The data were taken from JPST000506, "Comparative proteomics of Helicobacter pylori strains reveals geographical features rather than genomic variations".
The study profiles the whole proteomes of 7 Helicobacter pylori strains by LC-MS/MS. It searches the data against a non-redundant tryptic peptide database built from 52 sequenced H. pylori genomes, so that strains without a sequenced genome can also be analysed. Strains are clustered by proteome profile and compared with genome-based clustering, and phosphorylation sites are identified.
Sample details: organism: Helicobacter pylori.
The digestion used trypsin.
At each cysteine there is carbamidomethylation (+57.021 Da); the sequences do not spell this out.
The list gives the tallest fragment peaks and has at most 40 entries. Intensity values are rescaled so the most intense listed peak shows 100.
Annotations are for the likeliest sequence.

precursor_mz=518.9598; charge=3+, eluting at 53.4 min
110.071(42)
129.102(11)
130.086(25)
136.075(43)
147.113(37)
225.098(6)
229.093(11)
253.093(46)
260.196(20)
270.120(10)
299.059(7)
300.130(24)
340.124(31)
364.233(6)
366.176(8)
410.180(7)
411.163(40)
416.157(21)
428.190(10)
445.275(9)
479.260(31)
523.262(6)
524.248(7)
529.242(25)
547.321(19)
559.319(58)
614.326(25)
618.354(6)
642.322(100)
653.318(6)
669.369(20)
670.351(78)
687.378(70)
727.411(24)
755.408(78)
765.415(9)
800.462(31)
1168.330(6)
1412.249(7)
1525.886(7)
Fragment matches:
110.071	imm. H
129.102	y1-H2O
130.086	y1-NH3
136.075	imm. Y
147.113	y1
225.098	internal HD-CO
229.093	internal NN
253.093	internal HD
260.196	y2
300.130	internal NNA
364.233	b3
366.176	internal LHD
416.157	internal HDY
428.190	internal QNNA
445.275	y4
479.260	b4
529.242	internal LHDY
559.319	y5
614.326	a5
642.322	b5
670.351	y6-NH3
687.378	y6
727.411	a6
755.408	b6
800.462	y7
Rank 1: LLHDYLLQNNALK
Match confidence: 99%
Modified residues: none | Error: +0.6 ppm | Explained intensity: 82% | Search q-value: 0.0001 | From protein: 6-phosphogluconolactonase (pgl, O25730) | Organism: Helicobacter pylori | Neutral mass: 1553.858 Da | Residues whose order the peaks leave open: L1-H3, N10-A11